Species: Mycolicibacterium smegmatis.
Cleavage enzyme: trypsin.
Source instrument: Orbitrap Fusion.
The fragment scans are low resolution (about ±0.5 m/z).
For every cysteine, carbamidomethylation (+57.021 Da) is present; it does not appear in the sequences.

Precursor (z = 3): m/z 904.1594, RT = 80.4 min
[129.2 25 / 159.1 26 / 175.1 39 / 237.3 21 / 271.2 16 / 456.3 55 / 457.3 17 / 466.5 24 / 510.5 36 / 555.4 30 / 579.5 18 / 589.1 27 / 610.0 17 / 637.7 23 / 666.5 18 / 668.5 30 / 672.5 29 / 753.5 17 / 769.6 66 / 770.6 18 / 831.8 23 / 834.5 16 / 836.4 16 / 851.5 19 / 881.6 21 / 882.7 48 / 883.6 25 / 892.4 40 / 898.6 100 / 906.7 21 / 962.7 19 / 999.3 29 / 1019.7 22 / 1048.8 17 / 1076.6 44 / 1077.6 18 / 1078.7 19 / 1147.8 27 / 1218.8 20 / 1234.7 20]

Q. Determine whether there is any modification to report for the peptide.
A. No, none to report.

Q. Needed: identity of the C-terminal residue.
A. R = arginine.

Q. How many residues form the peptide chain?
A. 27 amino acid residues.

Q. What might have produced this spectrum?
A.
1) QAADNDVHVVGVSSLAAGHLTLVPALR, probability 0.99

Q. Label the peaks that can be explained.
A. y1+ (175.1); b3+ (271.2); y4+ (456.3); y4+ isotope (457.3); y9++ (510.5); y5+ (555.4); y12++ (610.0); y13++ or y20+++ (666.5); y6+ (668.5); y15++ (753.5); y7+ (769.6); y7+ isotope (770.6); y17++ (831.8); b8-NH3+ (834.5); b8+ (851.5); y8+ (882.7); y8+ isotope (883.6); b20-H2O++ (962.7); y20++ (999.3); y9+ (1019.7); y21++ (1048.8); y10+ (1076.6); y10+ isotope (1077.6); b22++ (1078.7); y11+ (1147.8); y12+ (1218.8)

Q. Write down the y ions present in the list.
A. y1, y4, y5, y6, y7, y8, y9, y10, y11, y12, y15, y17, y20 and y21.